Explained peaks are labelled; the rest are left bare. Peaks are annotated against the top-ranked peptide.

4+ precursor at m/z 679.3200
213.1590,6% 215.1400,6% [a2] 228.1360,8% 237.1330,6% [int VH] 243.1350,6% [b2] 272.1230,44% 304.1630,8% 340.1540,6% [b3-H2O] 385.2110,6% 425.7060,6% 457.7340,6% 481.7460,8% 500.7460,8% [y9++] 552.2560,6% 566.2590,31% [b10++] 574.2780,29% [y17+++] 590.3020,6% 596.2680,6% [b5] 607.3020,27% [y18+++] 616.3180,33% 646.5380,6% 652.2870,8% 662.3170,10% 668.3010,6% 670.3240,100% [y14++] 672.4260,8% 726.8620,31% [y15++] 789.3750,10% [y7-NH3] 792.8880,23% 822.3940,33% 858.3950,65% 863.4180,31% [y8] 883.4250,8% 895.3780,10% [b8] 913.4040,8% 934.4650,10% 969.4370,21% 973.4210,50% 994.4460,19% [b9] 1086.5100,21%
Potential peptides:
* LEN(+0.98)HTSPDVHMLPGGGAHGSTRDQSI	0.85
* other	0.15
Modifications: deamidation on N3
Elemental formula: C112H176N36O41S
Monoisotopic mass: 2713.2514 Da
Mass error: -0.2 ppm
Observed mass: 2713.251 Da

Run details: The sample is from Mus musculus. Experimental condition: material: brain. Cleavage enzyme: trypsin. The instrument used was Q Exactive.